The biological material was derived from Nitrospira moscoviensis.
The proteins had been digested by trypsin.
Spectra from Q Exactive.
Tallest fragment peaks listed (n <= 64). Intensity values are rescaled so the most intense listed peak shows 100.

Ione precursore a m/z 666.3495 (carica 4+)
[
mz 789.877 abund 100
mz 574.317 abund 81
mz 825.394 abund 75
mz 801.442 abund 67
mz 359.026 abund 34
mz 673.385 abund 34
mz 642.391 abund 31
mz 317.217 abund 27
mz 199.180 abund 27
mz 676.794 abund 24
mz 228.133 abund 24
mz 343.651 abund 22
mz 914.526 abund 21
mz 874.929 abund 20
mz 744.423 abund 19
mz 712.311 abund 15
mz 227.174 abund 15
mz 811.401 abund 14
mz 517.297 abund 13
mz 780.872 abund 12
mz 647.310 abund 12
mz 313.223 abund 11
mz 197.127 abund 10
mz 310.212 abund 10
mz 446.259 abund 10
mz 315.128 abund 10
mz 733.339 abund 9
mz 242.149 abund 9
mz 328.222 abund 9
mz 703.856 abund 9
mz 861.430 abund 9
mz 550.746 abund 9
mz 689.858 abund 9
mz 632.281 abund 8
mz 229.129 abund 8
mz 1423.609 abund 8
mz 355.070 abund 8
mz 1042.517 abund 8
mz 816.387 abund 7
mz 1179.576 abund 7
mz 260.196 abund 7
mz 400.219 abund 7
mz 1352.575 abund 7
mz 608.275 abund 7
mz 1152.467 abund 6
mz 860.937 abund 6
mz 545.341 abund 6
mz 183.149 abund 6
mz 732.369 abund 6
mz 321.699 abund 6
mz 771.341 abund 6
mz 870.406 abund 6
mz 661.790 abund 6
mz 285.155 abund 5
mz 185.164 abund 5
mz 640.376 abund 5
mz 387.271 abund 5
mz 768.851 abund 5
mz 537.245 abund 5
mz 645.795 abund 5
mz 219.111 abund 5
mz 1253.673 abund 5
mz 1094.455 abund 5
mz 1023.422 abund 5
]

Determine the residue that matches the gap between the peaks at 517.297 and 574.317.
Observed difference: 57.020. Matching residue: glycine (G). Residue mass: 57.021.

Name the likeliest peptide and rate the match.
#1 ILTVEDHYAHGGLGDAVLGAVGAEGIK (99%)

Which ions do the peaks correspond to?
260.196 is y2 +IK | 317.217 is y3 +G | 446.259 is y4 +E | 517.297 is y5 +A | 574.317 is y6 +G | 673.385 is y7 +V | 744.423 is y8 +A | 801.442 is y9 +G | 914.526 is y10 +L | 227.174 is b2 +IL | 328.222 is b3 +T | 1042.517 is b9 | 1179.576 is b10 +H | 647.310 is b12^2 +GG | 703.856 is b13^2 +L | 732.369 is b14^2 +G | 789.877 is b15^2 +D | 825.394 is b16^2 +A | 874.929 is b17^2 +V | 310.212 is b3-H2O | 780.872 is b15-H2O^2 | 816.387 is b16-H2O^2 | 199.180 is a2 | 228.133 is int. GGL | 242.149 is int. LGA | 285.155 is int. GGLG | 315.128 is int. GAEG